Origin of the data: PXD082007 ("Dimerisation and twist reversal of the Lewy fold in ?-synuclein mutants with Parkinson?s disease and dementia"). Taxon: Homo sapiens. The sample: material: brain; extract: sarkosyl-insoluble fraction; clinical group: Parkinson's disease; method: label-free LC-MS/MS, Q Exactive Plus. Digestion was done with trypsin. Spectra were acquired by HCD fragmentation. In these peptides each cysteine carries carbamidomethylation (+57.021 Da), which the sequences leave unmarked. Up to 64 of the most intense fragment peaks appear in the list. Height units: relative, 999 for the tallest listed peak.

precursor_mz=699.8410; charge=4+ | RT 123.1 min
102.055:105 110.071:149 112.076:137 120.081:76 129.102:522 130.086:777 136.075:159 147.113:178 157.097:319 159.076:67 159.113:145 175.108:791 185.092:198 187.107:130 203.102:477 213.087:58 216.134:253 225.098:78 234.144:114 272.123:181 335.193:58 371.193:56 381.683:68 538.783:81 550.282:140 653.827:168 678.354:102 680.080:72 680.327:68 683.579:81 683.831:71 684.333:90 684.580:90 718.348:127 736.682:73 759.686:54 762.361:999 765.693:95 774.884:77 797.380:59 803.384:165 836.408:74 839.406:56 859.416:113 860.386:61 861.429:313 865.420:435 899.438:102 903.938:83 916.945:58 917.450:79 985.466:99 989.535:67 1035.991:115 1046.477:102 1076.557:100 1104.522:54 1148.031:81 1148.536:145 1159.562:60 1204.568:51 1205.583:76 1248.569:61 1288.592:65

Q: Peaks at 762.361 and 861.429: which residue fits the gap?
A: Observed difference: 99.068. Matching residue: valine (V). Residue mass: 99.068.

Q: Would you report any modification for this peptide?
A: None.

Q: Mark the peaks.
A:
  147.113 y1
  234.144 y2
  335.193 y3
  550.282 y5
  762.361 y7
  381.683 y7^2
  861.429 y8
  989.535 y9
  1076.557 y10
  538.783 y10^2
  653.827 y12^2
  718.348 y13^2
  774.884 y14^2
  839.406 y15^2
  903.938 y16^2
  985.466 y17^2
  1035.991 y18^2
  1104.522 y19^2
  736.682 y19^3
  1148.031 y20^2
  765.693 y20^3
  1204.568 y21^2
  803.384 y21^3
  836.408 y22^3
  865.420 y23^3
  203.102 b2
  1248.569 b11
  129.102 y1-H2O
  130.086 y1-NH3
  216.134 y2-H2O
  185.092 b2-H2O
  272.123 b3-H2O
  371.193 b4-H2O
  175.108 a2
  159.113 int SV-CO
  187.107 int SV
  213.087 int PD
  225.098 int SH
  102.055 immonium E
  110.071 immonium H
  136.075 immonium Y
  1148.536 y20^2 iso1

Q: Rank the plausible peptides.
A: TTSVISHTYEEIETESKVPDNTTSK
Confidence: firm

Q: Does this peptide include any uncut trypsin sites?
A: No cut occurred after K17, so the count is 1.

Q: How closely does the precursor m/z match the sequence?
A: m/z (calc) = 699.8410; error = 0.0 ppm.